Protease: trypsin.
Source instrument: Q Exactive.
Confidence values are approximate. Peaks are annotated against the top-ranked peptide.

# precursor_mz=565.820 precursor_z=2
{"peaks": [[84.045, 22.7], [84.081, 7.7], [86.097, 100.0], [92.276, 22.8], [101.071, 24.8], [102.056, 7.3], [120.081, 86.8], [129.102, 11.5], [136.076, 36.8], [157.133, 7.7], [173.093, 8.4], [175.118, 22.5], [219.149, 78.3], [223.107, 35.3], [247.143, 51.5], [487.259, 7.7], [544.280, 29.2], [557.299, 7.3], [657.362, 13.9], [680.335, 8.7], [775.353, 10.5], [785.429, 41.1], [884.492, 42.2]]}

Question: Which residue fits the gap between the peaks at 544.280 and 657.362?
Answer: The difference is 113.082, which corresponds to leucine or isoleucine (L/I), residue mass 113.084.

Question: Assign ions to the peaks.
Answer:
- y1, 175.118
- y4, 487.259
- y5, 544.280
- y6, 657.362
- y8, 785.429
- y9, 884.492
- b2, 247.143
- a2, 219.149
- precursor-NH3(2+), 557.299
- imm. L/I, 86.097
- imm. F, 120.081

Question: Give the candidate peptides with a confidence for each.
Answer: FVVGAIGPTNR
Confidence in the match: confident, 99%